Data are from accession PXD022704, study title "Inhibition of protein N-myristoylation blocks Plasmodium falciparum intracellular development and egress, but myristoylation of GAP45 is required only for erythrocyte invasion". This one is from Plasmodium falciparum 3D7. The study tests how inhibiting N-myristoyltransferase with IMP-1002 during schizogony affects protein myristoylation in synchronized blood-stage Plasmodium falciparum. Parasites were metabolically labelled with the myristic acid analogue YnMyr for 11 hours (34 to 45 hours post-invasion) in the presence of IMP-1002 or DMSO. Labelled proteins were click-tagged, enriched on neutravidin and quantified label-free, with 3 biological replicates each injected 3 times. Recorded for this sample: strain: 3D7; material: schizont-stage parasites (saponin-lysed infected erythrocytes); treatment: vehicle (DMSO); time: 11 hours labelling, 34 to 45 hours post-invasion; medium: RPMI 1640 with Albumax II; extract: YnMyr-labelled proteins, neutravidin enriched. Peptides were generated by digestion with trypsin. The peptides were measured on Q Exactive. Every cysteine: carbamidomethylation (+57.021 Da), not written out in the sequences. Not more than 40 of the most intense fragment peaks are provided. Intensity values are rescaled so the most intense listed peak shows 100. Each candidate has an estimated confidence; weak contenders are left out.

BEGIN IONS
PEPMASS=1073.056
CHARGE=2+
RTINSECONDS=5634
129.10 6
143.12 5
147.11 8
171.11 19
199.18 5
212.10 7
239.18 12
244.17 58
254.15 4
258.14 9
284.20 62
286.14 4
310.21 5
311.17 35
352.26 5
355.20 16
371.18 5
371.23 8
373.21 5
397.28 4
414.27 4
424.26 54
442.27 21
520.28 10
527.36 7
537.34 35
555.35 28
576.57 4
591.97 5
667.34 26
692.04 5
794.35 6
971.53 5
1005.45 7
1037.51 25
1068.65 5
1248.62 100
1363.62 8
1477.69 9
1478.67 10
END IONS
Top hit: GLLLSAINDPNPCLFFEPK (99%)
Elemental formula: C99H153N23O28S
Intensity explained: 68%
Cleavages seen: 13 of 18
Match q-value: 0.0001
Protein match: 3-methyl-2-oxobutanoate dehydrogenase (2-methylpropanoyl-transferring) (PF3D7_0504600, Q8I0X1)
Position in protein: 213-231
Neutral mass: 2144.097 Da
Residues the ladder does not order: G1-L2, S5-A6, P10-N11, P12-L14
Peak assignments: 1248.62 (y10), 284.20 (b3), 244.17 (y2), 537.34 (b6-H2O), 555.35 (b6), 667.34 (y5), 1037.51 (y8), 171.11 (b2), 355.20 (y3-H2O), 520.28 (y4), 1477.69 (y12), 1363.62 (y11), 147.11 (y1), 212.10 (int PN), 527.36 (a6), 794.35 (int PCLFFE), 129.10 (y1-H2O), 373.21 (y3), 143.12 (a2), 397.28 (b4)